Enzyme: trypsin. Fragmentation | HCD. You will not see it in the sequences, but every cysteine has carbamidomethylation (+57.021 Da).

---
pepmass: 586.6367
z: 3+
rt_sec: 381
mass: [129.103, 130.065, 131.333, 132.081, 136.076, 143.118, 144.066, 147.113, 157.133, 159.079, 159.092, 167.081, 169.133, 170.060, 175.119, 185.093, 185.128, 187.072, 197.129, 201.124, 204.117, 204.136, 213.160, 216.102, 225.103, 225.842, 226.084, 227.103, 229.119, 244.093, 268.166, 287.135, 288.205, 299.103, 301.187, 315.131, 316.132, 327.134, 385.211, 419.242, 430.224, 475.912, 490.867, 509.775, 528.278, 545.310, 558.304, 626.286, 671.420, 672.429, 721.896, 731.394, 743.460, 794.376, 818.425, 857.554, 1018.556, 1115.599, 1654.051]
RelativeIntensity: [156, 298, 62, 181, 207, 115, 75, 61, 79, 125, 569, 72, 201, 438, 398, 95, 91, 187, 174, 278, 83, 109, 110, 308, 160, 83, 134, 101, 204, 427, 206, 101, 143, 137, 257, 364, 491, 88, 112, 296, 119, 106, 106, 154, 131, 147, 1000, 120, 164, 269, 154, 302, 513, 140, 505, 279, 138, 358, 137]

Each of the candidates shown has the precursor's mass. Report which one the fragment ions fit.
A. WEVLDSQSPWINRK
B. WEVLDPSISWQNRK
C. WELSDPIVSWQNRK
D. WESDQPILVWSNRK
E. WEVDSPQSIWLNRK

Answer: B
Matches among the b and y ions: 6 for A, 11 for B, 6 for C, 3 for D and 3 for E.

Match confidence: 0.99
Peak annotations: 147.113: y1+, 545.310: y4+, 731.394: y5+, 818.425: y6+, 1018.556: y8+, 509.775: y8++, 1115.599: y9+, 558.304: y9++, 721.896: y12++, 316.132: b2+, 528.278: b4+, 129.103: y1-H2O+, 385.211: internal-PSIS, 159.092: W immonium